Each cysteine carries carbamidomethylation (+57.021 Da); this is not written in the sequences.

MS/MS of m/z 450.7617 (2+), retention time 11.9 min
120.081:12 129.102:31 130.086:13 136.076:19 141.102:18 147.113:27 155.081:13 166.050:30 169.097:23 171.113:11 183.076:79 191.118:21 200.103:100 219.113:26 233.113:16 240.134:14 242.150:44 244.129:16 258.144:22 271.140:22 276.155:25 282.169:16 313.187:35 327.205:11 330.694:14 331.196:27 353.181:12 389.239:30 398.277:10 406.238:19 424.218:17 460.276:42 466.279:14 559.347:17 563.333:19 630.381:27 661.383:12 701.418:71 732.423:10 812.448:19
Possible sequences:
#1 AQAAVALEK, 0.99
Modified residues: none | Theoretical neutral mass: 899.5076 Da | Mass error: +1.3 ppm | Backbone bonds with an ion: 7 of 8 | Protein's organism: Chlamydomonas reinhardtii
Assigned peaks:
ion	m/z
y1-18	129.102
y1-17	130.086
y1	147.113
internal AV	171.113
b2-17	183.076
b2	200.103
internal AAV	242.150
y2-18	258.144
b3	271.140
y2	276.155
internal AAVA	313.187
y3	389.239
y8-18^2	406.238
b5-17	424.218
y4	460.276
y5	559.347
y6	630.381
y7	701.418
y8-17	812.448

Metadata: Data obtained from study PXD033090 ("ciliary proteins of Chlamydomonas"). Sample: Chlamydomonas reinhardtii. Sample details: strain: 21gr (CC-1690, mt+); genotype: wild type; material: cilia. The protease used was trypsin. MS/MS on Q Exactive HF, fragmentation by HCD.